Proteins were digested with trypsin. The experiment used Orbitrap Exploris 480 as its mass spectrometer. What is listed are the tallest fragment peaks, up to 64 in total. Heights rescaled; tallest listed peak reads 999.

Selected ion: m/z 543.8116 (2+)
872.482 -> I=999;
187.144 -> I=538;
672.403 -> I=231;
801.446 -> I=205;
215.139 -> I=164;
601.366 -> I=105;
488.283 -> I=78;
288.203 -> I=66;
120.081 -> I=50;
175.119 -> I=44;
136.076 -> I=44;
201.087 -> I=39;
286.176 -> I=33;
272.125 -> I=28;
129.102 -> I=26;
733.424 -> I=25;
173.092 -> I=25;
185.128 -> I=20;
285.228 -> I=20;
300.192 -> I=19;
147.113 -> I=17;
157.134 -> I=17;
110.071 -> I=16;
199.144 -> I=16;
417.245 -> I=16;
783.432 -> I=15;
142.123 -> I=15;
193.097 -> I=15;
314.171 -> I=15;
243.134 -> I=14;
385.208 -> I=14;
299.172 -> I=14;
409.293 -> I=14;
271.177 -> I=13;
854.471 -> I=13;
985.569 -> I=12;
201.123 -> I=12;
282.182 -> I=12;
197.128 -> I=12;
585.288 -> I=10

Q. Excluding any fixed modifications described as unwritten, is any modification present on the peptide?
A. No reportable modification.

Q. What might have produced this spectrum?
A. TIAEALAELR, confident, 99%

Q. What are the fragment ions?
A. 872.482 is y8, 187.144 is a2, 672.403 is y6, 801.446 is y7, 215.139 is b2, 601.366 is y5, 488.283 is y4, 288.203 is y2, 175.119 is y1, 201.087 is internal-AE, 286.176 is b3, 272.125 is internal-AEA, 173.092 is internal-AE-CO, 185.128 is internal-IA, 157.134 is internal-IA-CO, 417.245 is y3, 783.432 is y7-H2O, 314.171 is internal-IAE, 243.134 is internal-EL, 385.208 is internal-IAEA, 271.177 is y2-NH3, 854.471 is y8-H2O, 985.569 is y9, 197.128 is b2-H2O